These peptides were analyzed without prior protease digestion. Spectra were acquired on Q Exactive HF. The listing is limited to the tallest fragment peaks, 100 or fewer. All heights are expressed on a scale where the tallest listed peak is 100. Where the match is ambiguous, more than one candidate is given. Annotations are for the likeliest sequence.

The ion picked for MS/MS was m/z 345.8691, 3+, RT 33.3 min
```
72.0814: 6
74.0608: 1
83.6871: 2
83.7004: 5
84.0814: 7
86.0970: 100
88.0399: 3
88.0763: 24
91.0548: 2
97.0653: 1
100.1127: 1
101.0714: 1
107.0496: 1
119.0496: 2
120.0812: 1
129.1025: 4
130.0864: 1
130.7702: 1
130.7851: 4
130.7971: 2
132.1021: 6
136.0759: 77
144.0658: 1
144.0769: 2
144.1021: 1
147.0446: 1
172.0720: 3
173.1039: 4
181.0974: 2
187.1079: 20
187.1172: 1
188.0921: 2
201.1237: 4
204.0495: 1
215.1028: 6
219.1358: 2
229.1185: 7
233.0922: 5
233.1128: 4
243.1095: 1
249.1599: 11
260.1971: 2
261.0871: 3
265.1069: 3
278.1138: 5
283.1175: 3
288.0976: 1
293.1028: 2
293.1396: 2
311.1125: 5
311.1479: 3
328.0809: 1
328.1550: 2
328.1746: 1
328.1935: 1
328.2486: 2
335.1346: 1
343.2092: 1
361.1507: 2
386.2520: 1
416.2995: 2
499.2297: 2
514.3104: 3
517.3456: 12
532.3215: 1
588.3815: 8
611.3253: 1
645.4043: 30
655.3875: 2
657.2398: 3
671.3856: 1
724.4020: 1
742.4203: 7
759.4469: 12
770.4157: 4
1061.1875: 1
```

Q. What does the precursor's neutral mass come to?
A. Applying (m/z − 1.00728) × 3 yields 1034.585 Da.

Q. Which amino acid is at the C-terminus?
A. It is leucine or isoleucine (L/I).

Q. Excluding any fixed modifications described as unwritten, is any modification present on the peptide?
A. Modifications to report: none.

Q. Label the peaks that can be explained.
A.
m/z 132.10: y1
m/z 260.20: y2
m/z 416.30: y3
m/z 517.35: y4
m/z 588.38: y5
m/z 645.40: y6
m/z 759.45: y7
m/z 742.42: y7-NH3
m/z 249.16: a2
m/z 144.08: internal-NG-CO
m/z 172.07: internal-NG
m/z 243.11: internal-NGA
m/z 278.11: internal-YN
m/z 335.13: internal-YNG
m/z 386.25: internal-TRK
m/z 74.06: immonium T
m/z 84.08: immonium K-NH3
m/z 86.10: immonium L/I
m/z 136.08: immonium Y

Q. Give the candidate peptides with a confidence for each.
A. LYNGATRKL
How sure: almost certain
Competing matches: n/a

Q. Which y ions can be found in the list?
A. y1, y2, y3, y4, y5, y6 and y7.

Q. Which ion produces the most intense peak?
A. The ion observed at m/z 86.0970 is immonium L/I. It represents the immonium ion of leucine or isoleucine.

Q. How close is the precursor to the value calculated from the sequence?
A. Taking 345.8697 as the calculated m/z, the error equals -1.7 ppm.

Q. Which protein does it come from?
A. DnaJ homolog subfamily A member 1 (DNAJA1, P31689), residues 118 to 126.